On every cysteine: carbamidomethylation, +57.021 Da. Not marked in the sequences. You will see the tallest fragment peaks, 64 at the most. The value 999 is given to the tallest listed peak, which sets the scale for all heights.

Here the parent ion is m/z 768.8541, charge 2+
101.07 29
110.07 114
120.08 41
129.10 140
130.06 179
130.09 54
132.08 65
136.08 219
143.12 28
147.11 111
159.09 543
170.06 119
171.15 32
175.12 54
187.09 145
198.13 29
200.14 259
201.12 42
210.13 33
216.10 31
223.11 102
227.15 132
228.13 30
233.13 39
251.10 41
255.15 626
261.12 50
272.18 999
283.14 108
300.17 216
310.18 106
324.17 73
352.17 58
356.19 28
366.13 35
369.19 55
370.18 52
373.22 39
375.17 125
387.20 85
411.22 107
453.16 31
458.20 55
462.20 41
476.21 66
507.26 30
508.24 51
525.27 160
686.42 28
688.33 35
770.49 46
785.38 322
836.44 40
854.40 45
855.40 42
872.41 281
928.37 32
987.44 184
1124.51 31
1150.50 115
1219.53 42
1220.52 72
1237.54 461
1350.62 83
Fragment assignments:
a2+	272.18
immonium W	159.09
y10+	1237.54
y6+	785.38
y7+	872.41
immonium Y	136.08
b2+	300.17
y8+	987.44
y4+	525.27
y1-H2O+	129.10
int. PYN	375.17
y9+	1150.50
y1+	147.11
y3+	411.22
y2+	310.18
int. SY-CO	223.11
b3+	387.20
y11+	1350.62
y10-NH3+	1220.52
int. PYNT	476.21
b3-H2O+	369.19
y1-NH3+	130.09
y4-NH3+	508.24
int. PY	261.12
y7-H2O+	854.40
y10-H2O+	1219.53
int. LS	201.12
y7-NH3+	855.40
int. SY	251.10
int. SPYN	462.20
int. PY-CO	233.13
int. SYD	366.13
y5+	688.33
int. SYDS	453.16
int. NT	216.10
y4-H2O+	507.26
Match: WLSYDSPYNTYK (0.99)
Mods: none; Calculated mass: 1535.6933 Da; Intensity explained: 67%; Cleavages seen: 11 of 11; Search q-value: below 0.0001; Protein: Endolytic murein transglycosylase (mltG, A0A2G8ICC4); Species: Prevotella intermedia; Observed mass: 1535.694 Da; Order not shown by the fragments: none

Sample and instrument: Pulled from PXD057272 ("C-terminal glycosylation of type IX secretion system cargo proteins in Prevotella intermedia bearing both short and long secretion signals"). Species sampled: Prevotella intermedia ATCC 25611 = DSM 20706. Protease: trypsin. Source instrument: Orbitrap Fusion Lumos.